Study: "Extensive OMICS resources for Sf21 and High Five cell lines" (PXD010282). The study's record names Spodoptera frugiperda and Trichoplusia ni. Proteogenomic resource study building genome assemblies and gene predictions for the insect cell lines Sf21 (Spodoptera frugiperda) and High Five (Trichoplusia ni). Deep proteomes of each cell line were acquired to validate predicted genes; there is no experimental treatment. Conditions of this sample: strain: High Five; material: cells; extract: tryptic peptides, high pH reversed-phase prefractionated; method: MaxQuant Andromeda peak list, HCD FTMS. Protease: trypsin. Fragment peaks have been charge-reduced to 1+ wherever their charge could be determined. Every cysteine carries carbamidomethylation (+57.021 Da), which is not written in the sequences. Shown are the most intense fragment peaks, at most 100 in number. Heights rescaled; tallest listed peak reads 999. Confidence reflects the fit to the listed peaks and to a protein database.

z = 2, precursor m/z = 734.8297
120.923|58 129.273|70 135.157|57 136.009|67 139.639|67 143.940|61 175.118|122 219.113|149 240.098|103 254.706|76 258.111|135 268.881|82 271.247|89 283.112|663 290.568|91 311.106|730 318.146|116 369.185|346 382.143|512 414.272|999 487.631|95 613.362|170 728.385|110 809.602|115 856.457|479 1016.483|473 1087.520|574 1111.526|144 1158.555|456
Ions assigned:
y4: 414.27
y7: 613.36
y10: 856.46
y11: 1016.48
y12: 1087.52
y13: 1158.56
b2: 311.11
b3: 382.14
b3-CH4SO: 318.15
a2: 283.11
Best match: M(ox)YAACGADGAAPAVK - 99%
Modifications: oxidation on M1; Formula: C61H97N17O21S2; Error: -2.6 ppm; Backbone bonds with an ion: 6 of 14; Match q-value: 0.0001; Organism: Trichoplusia ni; Neutral mass: 1467.645 Da; Order not shown by the fragments: M1-Y2, G6-D8, G9-A11, P12-K15